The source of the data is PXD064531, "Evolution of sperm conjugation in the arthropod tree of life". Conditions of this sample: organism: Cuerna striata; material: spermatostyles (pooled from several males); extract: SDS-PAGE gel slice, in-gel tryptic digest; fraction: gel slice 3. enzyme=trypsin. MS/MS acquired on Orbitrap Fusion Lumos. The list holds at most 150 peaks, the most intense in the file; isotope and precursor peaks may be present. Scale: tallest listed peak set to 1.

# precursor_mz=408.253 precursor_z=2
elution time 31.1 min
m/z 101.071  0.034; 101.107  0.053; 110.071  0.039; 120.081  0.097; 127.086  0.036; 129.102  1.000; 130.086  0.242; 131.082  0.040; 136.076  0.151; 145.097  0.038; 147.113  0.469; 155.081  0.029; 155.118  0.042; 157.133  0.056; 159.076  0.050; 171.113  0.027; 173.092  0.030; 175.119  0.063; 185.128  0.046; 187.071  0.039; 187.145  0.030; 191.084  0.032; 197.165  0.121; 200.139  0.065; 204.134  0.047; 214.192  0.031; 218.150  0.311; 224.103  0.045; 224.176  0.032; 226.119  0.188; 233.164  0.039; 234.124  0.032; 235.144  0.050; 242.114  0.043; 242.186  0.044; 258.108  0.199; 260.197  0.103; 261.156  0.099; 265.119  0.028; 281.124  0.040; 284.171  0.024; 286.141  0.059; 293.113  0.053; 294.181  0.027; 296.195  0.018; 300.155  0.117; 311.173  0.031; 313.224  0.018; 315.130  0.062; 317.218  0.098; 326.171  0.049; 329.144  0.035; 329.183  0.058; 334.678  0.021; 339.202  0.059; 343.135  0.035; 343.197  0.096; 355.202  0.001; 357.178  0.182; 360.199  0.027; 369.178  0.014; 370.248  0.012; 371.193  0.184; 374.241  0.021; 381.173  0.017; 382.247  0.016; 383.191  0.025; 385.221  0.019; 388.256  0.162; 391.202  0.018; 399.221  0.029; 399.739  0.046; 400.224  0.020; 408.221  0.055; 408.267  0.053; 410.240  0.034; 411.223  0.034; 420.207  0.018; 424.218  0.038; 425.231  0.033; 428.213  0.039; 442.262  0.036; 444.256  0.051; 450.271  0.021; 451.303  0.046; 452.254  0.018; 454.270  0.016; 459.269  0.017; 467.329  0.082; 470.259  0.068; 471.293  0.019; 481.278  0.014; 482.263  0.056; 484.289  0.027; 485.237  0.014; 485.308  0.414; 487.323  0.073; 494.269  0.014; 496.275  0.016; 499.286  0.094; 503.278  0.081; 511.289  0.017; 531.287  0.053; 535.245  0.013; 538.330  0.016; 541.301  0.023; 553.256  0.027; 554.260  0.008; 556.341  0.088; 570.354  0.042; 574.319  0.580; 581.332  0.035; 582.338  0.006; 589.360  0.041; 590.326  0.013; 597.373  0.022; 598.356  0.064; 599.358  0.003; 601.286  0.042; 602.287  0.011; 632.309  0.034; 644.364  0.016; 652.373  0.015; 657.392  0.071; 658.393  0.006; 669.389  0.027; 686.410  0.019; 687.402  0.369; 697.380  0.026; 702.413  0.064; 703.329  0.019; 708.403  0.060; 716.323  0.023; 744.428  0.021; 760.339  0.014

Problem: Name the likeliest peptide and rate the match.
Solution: KLADAVAK (confidence 0.99)

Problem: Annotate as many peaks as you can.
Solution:
a1 101.107
y1-H2O 129.102
y1-NH3 130.086
y1 147.113
y2-H2O 200.139
a2 214.192
y2 218.150
b2-H2O 224.176
b2 242.186
int. ADA 258.108
int. DAV 286.141
b3-NH3 296.195
int. LAD 300.155
b3 313.224
y3 317.218
int. ADAV 357.178
int. LADA 371.193
y4 388.256
precursor-NH3(2+) 399.739
b4-H2O 410.240
b4-NH3 411.223
a5 471.293
b5-H2O 481.278
b5-NH3 482.263
b5 499.286
y5 503.278
y6 574.319
b6-NH3 581.332
b6-NH3 iso1 582.338
b6 598.356
b6 iso1 599.358
b7-NH3 652.373
b7 669.389
y7 687.402